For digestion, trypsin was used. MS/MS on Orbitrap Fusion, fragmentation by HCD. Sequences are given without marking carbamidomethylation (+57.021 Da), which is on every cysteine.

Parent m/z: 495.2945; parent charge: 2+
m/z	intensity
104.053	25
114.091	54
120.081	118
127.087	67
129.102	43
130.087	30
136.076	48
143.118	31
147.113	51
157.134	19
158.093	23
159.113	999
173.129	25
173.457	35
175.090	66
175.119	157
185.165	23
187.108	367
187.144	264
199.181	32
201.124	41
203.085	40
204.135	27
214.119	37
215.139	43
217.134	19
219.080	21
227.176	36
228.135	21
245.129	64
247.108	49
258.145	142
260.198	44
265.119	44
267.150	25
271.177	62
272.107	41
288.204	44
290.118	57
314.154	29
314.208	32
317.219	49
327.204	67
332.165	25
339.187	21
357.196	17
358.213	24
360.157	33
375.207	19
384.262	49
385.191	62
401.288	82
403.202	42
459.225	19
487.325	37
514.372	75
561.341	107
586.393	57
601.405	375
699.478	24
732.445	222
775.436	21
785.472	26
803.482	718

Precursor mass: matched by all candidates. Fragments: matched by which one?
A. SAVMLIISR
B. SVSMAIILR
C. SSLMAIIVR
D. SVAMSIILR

Answer: D

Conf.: very strong, 99%
Peak labels: a2+ = 159.11; y7+ = 803.48; y5+ = 601.41; b2+ = 187.11; y6+ = 732.45; y1+ = 175.12; b3+ = 258.15; y3+ = 401.29; y4+ = 514.37; internal AM-CO = 175.09; y2-NH3+ = 271.18; internal AMS = 290.12; y3-NH3+ = 384.26; y2+ = 288.20; internal AMSI = 403.20; internal AMS-H2O = 272.11; internal SI = 201.12; internal AM = 203.09; internal II = 227.18; internal II-CO = 199.18; internal SII = 314.21; internal MSI-H2O = 314.15; y7-H2O+ = 785.47; internal MSI = 332.17; internal SI-CO = 173.13; imm(M) = 104.05; y6-NH3++ = 358.21; y1-NH3+ = 158.09; internal MS = 219.08